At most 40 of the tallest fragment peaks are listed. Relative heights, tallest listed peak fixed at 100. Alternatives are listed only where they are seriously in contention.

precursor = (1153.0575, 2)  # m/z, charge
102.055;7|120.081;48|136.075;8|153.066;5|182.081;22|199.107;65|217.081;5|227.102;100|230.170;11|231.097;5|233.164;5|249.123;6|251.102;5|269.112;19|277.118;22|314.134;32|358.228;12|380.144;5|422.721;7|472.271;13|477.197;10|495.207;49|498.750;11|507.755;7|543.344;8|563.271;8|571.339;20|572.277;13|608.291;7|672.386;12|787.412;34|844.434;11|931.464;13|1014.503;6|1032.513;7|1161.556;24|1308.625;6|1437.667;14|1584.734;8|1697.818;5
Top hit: (+229.16)-QNVTDGSTEFEFIIPESY 99%
Modified residues: a TMT 6/10/11-plex tag on the N-terminus
Molecular formula: C101[13C]4H154N21[15N]O36
Monoisotopic mass: 2304.1001 Da
Mass error: +0.2 ppm
Explained intensity: 92%
Bond coverage: 16 of 17
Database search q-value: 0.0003
Protein: Transcriptional regulator Kaiso (Zbtb33, Q8BN78)
Protein positions: 654-671
Organism: Mus musculus
Residues whose order the peaks leave open: P15-E16
Peak labels: 102.055 immonium E; 120.081 immonium F; 136.075 immonium Y; 182.081 y1; 199.107 internal-PE-CO; 217.081 internal-TD; 227.102 internal-PE; 230.170 tag ion; 231.097 internal-TE; 249.123 internal-EF-CO; 251.102 y2-H2O; 269.112 y2; 277.118 internal-EF; 314.134 internal-PES; 358.228 b1; 380.144 y3-H2O; 472.271 b2; 477.197 y4-H2O; 495.207 y4; 543.344 a3; 571.339 b3; 608.291 y5; 672.386 b4; 787.412 b5; 844.434 b6; 931.464 b7; 1014.503 b8-H2O; 1032.513 b8; 1161.556 b9; 1308.625 b10; 1437.667 b11; 1584.734 b12; 1697.818 b13

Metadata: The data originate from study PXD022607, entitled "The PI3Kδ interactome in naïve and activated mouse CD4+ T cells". Sample from Mus musculus. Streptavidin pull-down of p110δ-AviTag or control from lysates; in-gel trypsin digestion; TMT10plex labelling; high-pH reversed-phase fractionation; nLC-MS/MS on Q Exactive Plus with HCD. Conditions of this sample: material: CD4+ T cell blasts; extract: streptavidin affinity purification; mixed: p110δ-AviTag vs control pull-down, unstimulated vs TCR-stimulated. The digestion used trypsin. Fragmentation by HCD; spectra measured on Q Exactive Plus.